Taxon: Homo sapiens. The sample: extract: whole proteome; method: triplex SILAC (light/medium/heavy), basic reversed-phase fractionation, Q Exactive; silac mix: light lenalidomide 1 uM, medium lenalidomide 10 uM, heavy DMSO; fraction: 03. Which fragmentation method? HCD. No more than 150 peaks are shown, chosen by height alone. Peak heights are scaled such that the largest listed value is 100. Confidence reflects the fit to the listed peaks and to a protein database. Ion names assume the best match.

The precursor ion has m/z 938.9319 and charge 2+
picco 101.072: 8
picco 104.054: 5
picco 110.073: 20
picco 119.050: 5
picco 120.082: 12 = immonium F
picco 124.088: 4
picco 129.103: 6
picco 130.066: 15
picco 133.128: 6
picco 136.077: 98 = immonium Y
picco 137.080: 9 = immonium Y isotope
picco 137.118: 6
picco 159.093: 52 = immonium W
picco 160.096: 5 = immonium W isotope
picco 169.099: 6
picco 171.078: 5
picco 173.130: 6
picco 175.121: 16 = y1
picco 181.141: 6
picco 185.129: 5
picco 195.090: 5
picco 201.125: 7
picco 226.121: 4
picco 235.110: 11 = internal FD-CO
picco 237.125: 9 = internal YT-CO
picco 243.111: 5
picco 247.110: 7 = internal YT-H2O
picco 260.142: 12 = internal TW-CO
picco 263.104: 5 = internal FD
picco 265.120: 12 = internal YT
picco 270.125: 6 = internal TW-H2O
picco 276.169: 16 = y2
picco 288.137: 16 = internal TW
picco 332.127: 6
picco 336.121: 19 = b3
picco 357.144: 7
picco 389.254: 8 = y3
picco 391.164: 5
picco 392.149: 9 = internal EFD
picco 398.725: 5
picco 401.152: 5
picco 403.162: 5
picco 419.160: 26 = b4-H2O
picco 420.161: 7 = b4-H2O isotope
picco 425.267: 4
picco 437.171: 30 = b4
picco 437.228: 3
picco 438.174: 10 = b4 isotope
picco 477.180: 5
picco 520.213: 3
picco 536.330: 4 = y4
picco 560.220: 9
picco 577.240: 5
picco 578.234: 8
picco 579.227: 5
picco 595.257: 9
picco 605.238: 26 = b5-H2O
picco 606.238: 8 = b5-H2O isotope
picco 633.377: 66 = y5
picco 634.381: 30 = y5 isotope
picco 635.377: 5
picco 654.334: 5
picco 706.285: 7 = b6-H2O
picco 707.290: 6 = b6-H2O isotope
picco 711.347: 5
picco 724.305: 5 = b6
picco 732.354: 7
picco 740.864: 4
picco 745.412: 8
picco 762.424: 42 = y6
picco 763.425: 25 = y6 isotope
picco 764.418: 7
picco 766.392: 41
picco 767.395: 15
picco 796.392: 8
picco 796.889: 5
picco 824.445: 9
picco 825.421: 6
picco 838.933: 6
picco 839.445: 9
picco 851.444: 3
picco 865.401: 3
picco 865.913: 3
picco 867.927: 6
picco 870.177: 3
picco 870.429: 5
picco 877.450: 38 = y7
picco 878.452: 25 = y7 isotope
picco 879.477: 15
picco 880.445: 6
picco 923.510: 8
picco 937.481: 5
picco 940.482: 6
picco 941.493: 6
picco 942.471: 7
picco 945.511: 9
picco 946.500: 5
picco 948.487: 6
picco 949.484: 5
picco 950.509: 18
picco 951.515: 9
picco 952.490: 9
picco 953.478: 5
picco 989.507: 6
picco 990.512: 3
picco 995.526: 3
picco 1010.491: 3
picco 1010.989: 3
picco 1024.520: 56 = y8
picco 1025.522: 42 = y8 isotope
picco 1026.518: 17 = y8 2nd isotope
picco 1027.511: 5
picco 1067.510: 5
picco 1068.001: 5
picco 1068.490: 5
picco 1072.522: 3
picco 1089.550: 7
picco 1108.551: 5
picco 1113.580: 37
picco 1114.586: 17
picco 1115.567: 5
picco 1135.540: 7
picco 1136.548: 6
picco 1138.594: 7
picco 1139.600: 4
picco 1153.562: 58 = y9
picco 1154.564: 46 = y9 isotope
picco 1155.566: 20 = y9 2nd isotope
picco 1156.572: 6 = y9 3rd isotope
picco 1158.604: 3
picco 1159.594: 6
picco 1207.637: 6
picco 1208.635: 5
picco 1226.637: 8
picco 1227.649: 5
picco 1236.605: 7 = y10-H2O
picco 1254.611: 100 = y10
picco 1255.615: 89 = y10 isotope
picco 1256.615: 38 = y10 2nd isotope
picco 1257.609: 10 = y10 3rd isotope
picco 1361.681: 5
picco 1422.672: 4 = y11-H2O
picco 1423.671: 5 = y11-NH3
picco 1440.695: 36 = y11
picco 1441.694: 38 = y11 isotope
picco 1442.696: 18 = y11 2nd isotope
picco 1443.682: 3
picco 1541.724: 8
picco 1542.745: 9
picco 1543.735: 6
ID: GDYTWTEFDEPFLTR
Est. probability: 99%
Next best: none close
Calculated monoisotopic mass: 1875.8315 Da; Error: +9.4 ppm; Bonds covered: 12 of 14; Organism: Homo sapiens; Measured neutral mass: 1875.849 Da